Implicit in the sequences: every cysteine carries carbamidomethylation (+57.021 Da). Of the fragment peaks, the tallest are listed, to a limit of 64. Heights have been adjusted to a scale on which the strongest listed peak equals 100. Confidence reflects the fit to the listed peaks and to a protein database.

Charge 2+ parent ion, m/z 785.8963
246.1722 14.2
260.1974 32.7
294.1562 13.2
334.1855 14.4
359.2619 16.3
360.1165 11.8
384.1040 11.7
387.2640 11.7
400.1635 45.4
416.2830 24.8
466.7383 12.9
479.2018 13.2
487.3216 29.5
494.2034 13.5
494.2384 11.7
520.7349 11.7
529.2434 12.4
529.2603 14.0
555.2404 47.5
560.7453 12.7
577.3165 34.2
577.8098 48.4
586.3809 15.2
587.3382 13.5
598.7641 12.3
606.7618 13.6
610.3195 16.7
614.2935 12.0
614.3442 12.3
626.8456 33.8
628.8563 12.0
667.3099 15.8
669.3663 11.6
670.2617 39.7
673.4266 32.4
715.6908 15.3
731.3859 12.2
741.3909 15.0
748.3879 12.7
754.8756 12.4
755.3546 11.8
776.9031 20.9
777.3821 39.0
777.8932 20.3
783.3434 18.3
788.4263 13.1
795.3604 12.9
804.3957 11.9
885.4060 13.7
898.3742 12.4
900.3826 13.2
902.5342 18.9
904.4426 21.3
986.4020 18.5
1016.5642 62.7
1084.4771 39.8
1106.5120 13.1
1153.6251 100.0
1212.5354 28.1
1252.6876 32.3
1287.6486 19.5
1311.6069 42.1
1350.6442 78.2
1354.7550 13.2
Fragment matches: 260.1974 -> y2 +LK, 359.2619 -> y3 +V, 416.2830 -> y4 +G, 487.3216 -> y5 +A, 586.3809 -> y6 +V, 673.4266 -> y7 +S, 1016.5642 -> y10 +DLD, 1153.6251 -> y11 +H, 577.3165 -> y11²⁺, 1252.6876 -> y12 +V, 626.8456 -> y12²⁺, 555.2404 -> b5, 670.2617 -> b6 +D, 783.3434 -> b7 +L, 898.3742 -> b8 +D, 1084.4771 -> b10 +SV, 1212.5354 -> b12 +AG, 606.7618 -> b12²⁺, 1311.6069 -> b13 +V, 748.3879 -> y14-H2O²⁺, 400.1635 -> b4-H2O, 755.3546 -> a7, 776.9031 -> precursor-H2O²⁺, 777.3821 -> precursor-NH3²⁺
Peptide: GCTVHDLDSVAGVLK - confident, 99%
Chemical formula: C66H111N19O23S
Calculated monoisotopic mass: 1569.7821 Da
Share of listed intensity explained: 54%
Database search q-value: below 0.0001
Observed mass: 1569.778 Da

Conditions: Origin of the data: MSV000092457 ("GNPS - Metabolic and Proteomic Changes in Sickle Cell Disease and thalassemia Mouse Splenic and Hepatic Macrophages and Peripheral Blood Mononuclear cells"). This one is from Mus musculus. Proteolytic enzyme: trypsin. Measurements were performed with timsTOF Pro 2 as the instrument.